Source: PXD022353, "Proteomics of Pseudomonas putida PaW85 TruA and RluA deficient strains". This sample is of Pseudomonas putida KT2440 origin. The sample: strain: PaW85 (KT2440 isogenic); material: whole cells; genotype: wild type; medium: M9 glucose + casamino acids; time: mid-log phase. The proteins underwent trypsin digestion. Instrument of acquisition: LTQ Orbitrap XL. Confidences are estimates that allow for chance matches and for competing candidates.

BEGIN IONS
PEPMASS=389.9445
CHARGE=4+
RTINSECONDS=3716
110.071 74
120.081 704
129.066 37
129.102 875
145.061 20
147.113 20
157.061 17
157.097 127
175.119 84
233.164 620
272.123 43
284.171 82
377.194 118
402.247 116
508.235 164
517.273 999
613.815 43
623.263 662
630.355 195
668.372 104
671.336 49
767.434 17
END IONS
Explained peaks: 110.071 imm. H, 129.066 b2, 129.102 y1-H2O, 147.113 y1, 284.171 y2, 668.372 y6, 671.336 y12++, 767.434 y7
Suggested sequence: AGSDDTDKVAEAIHK (90%)
Modifications: none; Formula: C64H105N19O26; Calculated mass: 1555.7478 Da; Protein match: Branched-chain amino acids ABC transporter-periplasmic leucine binding subunit (livK, Q88NR4); Taxon: Pseudomonas putida; Measured neutral mass: 1555.749 Da; Order not fixed by the main ion series: A1-G2, D4-K8, A10-I13
Likely co-fragmented peptide: GVDMAMR/2 at m/z 390.18, with 157.097 b2, 175.119 y1, 272.123 b3, 377.194 y3, 508.235 y4, 623.263 y5